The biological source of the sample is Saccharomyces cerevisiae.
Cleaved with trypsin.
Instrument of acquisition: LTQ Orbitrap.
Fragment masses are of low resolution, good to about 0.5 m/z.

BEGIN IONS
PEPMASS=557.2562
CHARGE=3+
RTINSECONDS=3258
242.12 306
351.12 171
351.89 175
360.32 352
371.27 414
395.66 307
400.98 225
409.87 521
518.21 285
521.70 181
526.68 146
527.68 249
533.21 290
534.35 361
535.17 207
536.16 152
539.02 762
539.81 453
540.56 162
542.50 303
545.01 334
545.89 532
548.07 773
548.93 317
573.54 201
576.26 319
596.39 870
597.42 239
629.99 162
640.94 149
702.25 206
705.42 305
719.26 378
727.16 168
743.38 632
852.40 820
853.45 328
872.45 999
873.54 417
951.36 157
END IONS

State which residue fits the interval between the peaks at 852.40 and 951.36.
They sit 98.96 apart, and that matches valine (V) (residue mass 99.07).

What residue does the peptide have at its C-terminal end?
Lysine (K).

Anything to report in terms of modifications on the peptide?
Yes. Present: carbamidomethylation on C1.

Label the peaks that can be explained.
* 852.40 = y_7
* 548.07 = b_10++
* 409.87 = b_8++
* 719.26 = b_7
* 360.32 = b_7++
* 545.01 = y_9++
* 853.45 = y_7 iso1
* 576.26 = y_5
* 705.42 = y_6
* 400.98 = b_8-H2O++
* 573.54 = y_10++
* 351.12 = b_7-H2O++
* 727.16 = y_13++
* 629.99 = y_11++
* 951.36 = y_8
* 640.94 = b_12++

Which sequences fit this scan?
C[+57.0215]GGHLGHVFEGEGWK (99%)

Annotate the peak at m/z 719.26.
You are looking at b_7 at m/z 719.26, which corresponds to the first 7 residues (CGGHLGH), charge 1+.

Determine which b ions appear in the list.
b7, b8, b10 and b12.